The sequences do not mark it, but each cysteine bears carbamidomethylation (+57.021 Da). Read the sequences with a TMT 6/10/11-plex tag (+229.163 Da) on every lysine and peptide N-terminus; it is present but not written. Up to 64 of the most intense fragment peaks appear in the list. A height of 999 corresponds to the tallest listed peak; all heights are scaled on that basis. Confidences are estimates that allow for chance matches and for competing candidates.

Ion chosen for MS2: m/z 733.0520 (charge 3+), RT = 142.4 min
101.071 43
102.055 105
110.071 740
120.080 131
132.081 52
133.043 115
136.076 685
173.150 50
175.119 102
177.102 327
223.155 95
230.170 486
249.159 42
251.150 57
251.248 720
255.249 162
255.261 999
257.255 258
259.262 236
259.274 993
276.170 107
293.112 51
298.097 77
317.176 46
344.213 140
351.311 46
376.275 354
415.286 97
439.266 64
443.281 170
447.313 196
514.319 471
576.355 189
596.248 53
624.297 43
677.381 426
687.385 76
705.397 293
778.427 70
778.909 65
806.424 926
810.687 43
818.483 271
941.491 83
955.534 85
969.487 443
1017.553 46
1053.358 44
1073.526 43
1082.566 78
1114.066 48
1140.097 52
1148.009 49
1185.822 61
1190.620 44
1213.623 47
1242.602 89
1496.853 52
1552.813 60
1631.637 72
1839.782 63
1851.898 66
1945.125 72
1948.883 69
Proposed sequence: NVAYEYLCHLEEAK, secure, 99%
PTMs: only the fixed ones; Molecular formula: C93[13C]8H155N21[15N]2O29S; Calculated mass: 2196.1291 Da; Mass error: +2.3 ppm; Bonds covered: 13 of 13; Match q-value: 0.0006; From protein: Ras GTPase-activating-like protein IQGAP1 (MGAL_10B071058, A0A8B6EJ05); Protein's organism: Mytilus galloprovincialis; Neutral mass: 2196.134 Da
Peak identities: b5 = 806.424; imm(H) = 110.071; imm(Y) = 136.076; intact tag = 230.170; b3 = 514.319; b6 = 969.487; b4 = 677.381; y1 = 376.275; y4 = 705.397; y5 = 818.483; y2 = 447.313; y3 = 576.355; b2 = 443.281; b1 = 344.213; imm(C(cam)) = 133.043; imm(E) = 102.055; a2 = 415.286; internal-HL-CO = 223.155; b8 = 1242.602; y6 = 955.534; a6 = 941.491; b7 = 1082.566; internal-CH = 298.097; y4-H2O = 687.385; a5 = 778.427; internal-HL = 251.150; internal-YE = 293.112

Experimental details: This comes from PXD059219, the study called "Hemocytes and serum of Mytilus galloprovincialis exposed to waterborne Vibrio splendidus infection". The analysed material came from Mytilus galloprovincialis. Sample details: run type: fraction series; material: hemocytes; tmt mix: 5 control and 5 Vibrio splendidus infected pools; fraction: high pH fraction 5. Peptides were generated by digestion with trypsin. The measurements were made on LTQ Orbitrap Elite.